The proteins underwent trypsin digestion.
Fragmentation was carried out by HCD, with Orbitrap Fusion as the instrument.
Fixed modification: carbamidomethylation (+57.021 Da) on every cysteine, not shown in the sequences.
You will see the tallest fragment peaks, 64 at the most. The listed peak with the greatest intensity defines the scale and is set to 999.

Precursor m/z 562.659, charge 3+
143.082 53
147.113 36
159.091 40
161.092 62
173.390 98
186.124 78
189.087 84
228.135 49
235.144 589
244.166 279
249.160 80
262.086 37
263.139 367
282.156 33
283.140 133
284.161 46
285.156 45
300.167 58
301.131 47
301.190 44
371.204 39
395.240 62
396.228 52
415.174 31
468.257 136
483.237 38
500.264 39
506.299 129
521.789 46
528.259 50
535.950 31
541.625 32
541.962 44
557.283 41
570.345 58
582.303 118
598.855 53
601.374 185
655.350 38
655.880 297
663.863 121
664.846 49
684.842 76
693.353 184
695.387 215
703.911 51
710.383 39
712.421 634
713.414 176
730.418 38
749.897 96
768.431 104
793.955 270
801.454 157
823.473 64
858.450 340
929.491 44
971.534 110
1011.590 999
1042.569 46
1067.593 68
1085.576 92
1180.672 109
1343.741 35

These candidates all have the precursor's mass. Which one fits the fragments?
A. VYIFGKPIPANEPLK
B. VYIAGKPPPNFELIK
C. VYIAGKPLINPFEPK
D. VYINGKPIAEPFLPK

D, sequence VYINGKPIAEPFLPK.

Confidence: near certain
Interpreted peaks: y1 at 147.113 | internal GK at 186.124 | internal IN at 228.135 | a2 at 235.144 | y2 at 244.166 | b2 at 263.139 | internal ING at 285.156 | internal NGK at 300.167 | y5++ at 301.190 | y9++ at 506.299 | y10++ at 570.345 | y11++ at 598.855 | y5 at 601.374 | internal PIAEPF at 655.350 | y12++ at 655.880 | y13-NH3++ at 703.911 | y13++ at 712.421 | y6 at 730.418 | y14++ at 793.955 | y7 at 801.454 | y9 at 1011.590 | b10-H2O at 1067.593